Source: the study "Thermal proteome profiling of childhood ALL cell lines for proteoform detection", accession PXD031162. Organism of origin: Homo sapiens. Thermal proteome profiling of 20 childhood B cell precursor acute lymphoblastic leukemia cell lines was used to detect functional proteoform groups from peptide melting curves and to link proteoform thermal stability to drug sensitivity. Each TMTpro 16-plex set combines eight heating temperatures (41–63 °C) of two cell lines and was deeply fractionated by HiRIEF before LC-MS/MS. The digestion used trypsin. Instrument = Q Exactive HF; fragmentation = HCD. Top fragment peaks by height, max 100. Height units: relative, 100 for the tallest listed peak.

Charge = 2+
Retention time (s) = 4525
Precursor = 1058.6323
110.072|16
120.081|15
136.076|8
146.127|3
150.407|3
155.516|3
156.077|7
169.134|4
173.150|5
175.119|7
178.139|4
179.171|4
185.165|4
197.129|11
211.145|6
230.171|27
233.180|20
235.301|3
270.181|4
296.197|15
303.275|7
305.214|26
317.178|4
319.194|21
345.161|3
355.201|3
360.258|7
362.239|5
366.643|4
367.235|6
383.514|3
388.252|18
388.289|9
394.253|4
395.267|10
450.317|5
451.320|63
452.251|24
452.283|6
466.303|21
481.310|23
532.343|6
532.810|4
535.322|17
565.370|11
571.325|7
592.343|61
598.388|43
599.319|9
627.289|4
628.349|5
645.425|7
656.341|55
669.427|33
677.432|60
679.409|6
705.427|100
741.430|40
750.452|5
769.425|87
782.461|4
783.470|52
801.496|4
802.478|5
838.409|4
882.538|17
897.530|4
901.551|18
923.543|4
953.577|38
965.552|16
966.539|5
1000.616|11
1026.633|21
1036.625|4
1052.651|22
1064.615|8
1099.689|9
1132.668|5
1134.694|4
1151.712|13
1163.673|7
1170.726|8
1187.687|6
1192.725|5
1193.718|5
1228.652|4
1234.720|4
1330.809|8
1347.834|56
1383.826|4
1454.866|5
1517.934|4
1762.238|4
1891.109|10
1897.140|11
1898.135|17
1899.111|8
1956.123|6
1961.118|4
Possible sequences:
  (tmtpro)-M(ox)FGIPVVVAVNAFK(tmtpro) | confident
PTMs: a TMTpro tag on the N-terminus, oxidation on M1 and a TMTpro tag on K14 | Calculated mass: 2115.2411 Da | Precursor error: +4.2 ppm | Source protein: C-1-tetrahydrofolate synthase, cytoplasmic (MTHFD1, P11586) | Residues: 747-760 | Measured neutral mass: 2115.250 Da | Residues whose order the peaks leave open: P5-V6
Interpreted peaks:
- imm F, 120.081
- internal-PV-CO, 169.134
- internal-PV, 197.129
- internal-IP, 211.145
- internal-VVA, 270.181
- internal-PVV, 296.197
- cleaved tag, 305.214
- internal-GIPV, 367.235
- internal-PVVV, 395.267
- y1, 451.320
- b1, 452.251
- internal-PVVVA, 466.303
- b2-CH4SO, 535.322
- internal-PVVVAV, 565.370
- a2, 571.325
- b3-CH4SO, 592.343
- y2, 598.388
- b2, 599.319
- a3, 628.349
- b3, 656.341
- y3, 669.427
- b4-CH4SO, 705.427
- a4, 741.430
- b4, 769.425
- y4, 783.470
- b5-CH4SO, 802.478
- y5, 882.538
- b6-CH4SO, 901.551
- y6, 953.577
- b6, 965.552
- b7-CH4SO, 1000.616
- p-CH4SO^2, 1026.633
- a7, 1036.625
- y7, 1052.651
- b7, 1064.615
- b8-CH4SO, 1099.689
- y8-NH3, 1134.694
- y8, 1151.712
- b8, 1163.673
- b9-CH4SO, 1170.726
- b9, 1234.720
- y10-NH3, 1330.809
- y10, 1347.834
- b11-CH4SO, 1383.826
- b12-CH4SO, 1454.866
- y12, 1517.934